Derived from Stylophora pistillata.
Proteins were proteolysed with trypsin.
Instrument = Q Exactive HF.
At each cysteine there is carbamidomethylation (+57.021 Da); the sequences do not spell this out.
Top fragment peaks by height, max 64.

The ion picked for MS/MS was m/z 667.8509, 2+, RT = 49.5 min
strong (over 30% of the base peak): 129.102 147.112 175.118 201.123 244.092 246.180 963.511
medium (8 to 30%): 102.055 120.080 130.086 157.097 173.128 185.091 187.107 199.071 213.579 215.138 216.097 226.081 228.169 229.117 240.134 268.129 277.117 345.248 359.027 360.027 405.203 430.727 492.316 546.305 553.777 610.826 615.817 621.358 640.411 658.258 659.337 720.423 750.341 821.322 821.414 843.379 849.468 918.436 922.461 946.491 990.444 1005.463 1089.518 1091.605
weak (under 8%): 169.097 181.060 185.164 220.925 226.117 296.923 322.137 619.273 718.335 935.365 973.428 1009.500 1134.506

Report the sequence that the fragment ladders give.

With m/z 667.8509 and charge 2+, the precursor has a neutral mass of 1333.687 Da.

Take water plus a proton (19.018) as the start and read the y series from the C-terminus:
y1 147.112: +128.094 = K
y2 246.180: +99.068 = V
y3 345.248: +99.068 = V
y4 492.316: +147.068 = F
y5 621.358: +129.042 = E
y6 720.423: +99.065 = V
y7 849.468: +129.045 = E
y8 963.511: +114.043 = N
y9 1091.605: +128.094 = K
MH+ - last y ion: 243.09 = tentatively D + Q, or E + N, or G + W, order unknown

The b ladder begins at 1.007 (a proton) and is read from the N-terminus:
b2 244.092: +243.085 = tentatively D + Q, or E + N, or G + W, order unknown
b(n) 843.379: +599.287 = a stretch of undetermined residues
b(n) 990.444: +147.065 = F
b(n) 1089.518: +99.074 = V
MH+ less water exceeds the last b ion by 227.17, corresponding to tentatively K + V, order unknown

What the steps support is (243.085 Da)KNEVEFVVK; they leave the rest open.

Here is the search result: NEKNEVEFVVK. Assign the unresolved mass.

243.085 Da is NE, whose residues add up to 243.086.
Peptide mass: 1333.688 Da (calculated).

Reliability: near certain
Identified fragments:
147.112 → y1
246.180 → y2
345.248 → y3
492.316 → y4
621.358 → y5
720.423 → y6
849.468 → y7
963.511 → y8
1091.605 → y9
546.305 → y9²⁺
610.826 → y10²⁺
244.092 → b2
843.379 → b7
990.444 → b8
1089.518 → b9
129.102 → y1-H2O
130.086 → y1-NH3
228.169 → y2-H2O
946.491 → y8-NH3
226.081 → b2-H2O
973.428 → b8-NH3
216.097 → a2
659.337 → parent-NH3²⁺
201.123 → int. EV-CO
229.117 → int. EV
277.117 → int. EF
102.055 → imm(E)
120.080 → imm(F)